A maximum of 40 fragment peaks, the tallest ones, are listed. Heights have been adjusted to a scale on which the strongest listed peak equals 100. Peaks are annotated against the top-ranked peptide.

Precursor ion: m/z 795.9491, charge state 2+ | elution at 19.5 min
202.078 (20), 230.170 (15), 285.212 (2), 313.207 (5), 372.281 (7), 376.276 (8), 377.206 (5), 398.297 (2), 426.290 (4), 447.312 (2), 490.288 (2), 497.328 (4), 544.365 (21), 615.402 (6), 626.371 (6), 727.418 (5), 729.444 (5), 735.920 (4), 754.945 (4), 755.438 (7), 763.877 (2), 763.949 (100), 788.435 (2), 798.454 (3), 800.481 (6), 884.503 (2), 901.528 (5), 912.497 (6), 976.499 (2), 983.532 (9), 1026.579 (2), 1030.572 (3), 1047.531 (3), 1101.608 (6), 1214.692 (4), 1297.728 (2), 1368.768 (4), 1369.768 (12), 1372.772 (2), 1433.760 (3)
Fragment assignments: 376.276 -> y_1; 447.312 -> y_2; 544.365 -> y_3; 615.402 -> y_4; 729.444 -> y_5; 800.481 -> y_6; 901.528 -> y_7; 1030.572 -> y_8; 1101.608 -> y_9; 1214.692 -> y_10; 377.206 -> b_1; 490.288 -> b_2; 976.499 -> b_7; 1047.531 -> b_8; 884.503 -> y_7-NH3; 426.290 -> b_2-CH4SO; 497.328 -> b_3-CH4SO; 626.371 -> b_4-CH4SO; 727.418 -> b_5-CH4SO; 798.454 -> b_6-CH4SO; 912.497 -> b_7-CH4SO; 983.532 -> b_8-CH4SO; 763.949 -> p-CH4SO^2; 230.170 -> intact tag
Rank 1: (tmt)-M(ox)IAETANAPAK(tmt)
How sure: 0.99
Modified residues: a TMT 6/10/11-plex tag on the N-terminus, oxidation on M1 and a TMT 6/10/11-plex tag on K11
Elemental formula: C63[13C]8H121N15[15N]2O21S
Theoretical neutral mass: 1589.8853 Da
Precursor error: -1.0 ppm
Backbone bonds with an ion: 10 of 10
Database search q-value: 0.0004
Cleavage: one end was not made by the enzyme
Order not shown by the fragments: none

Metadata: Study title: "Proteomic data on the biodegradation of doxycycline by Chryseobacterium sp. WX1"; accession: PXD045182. The material is from Chryseobacterium sp. P567. Digestion protease: trypsin. Instrument and fragmentation method: Orbitrap Exploris 480, HCD.